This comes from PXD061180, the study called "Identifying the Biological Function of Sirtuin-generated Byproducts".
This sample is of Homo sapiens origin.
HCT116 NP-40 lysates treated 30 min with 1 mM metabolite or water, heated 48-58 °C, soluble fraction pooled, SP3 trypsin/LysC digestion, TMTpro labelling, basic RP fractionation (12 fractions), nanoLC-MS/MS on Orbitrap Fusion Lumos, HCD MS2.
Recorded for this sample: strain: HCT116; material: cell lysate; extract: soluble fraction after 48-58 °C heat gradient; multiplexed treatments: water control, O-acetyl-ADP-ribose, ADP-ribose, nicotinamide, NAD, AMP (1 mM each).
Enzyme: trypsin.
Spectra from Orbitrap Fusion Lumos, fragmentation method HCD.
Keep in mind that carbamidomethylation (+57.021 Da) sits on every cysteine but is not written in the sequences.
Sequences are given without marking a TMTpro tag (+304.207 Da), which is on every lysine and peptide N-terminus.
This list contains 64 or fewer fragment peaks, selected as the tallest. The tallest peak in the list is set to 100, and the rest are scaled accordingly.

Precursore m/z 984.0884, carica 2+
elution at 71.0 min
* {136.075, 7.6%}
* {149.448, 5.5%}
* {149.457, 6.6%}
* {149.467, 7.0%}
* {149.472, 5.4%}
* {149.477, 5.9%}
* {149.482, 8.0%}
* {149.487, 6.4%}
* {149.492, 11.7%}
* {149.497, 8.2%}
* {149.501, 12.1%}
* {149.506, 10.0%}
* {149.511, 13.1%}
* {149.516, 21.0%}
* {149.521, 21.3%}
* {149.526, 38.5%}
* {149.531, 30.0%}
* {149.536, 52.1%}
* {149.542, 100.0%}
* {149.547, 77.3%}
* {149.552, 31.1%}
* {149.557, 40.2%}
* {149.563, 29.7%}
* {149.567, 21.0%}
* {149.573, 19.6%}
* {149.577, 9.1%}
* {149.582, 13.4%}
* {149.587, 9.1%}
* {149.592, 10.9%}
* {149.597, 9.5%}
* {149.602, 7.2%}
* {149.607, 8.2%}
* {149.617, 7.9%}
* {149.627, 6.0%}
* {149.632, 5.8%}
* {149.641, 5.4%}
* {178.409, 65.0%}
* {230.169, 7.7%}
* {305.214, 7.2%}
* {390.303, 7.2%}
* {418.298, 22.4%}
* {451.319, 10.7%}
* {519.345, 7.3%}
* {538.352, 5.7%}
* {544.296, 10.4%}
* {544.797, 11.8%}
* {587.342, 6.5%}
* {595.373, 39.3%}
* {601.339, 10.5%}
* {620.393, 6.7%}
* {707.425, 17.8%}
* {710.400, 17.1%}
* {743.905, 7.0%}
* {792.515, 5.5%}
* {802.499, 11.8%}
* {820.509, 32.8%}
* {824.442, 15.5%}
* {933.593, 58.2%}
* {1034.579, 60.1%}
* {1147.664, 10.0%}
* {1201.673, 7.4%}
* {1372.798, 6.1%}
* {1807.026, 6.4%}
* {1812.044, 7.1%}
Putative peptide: ITTSLLPINN(deam)GSK
Probability: 99%
Could also be: none close
Modifications: deamidation on N10; Molecular formula: C75[13C]14H153N17[15N]4O27; Calculated mass: 1966.1596 Da; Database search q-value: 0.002; Protein: Sorting nexin-1 (SNX1, Q13596); Organism: Homo sapiens
Ions assigned:
| m/z | ion |
|---|---|
| 1034.58 | y7 |
| 933.59 | b6 |
| 595.37 | y3 |
| 820.51 | b5 |
| 418.30 | b1 |
| 707.43 | b4 |
| 710.40 | y4 |
| 824.44 | y5 |
| 802.50 | b5-H2O |
| 451.32 | y1 |
| 1147.66 | y8 |
| 519.35 | b2 |
| 305.21 | cleaved tag |
| 390.30 | a1 |
| 620.39 | b3 |
| 1372.80 | b10 |
| 538.35 | y2 |
| 792.52 | a5 |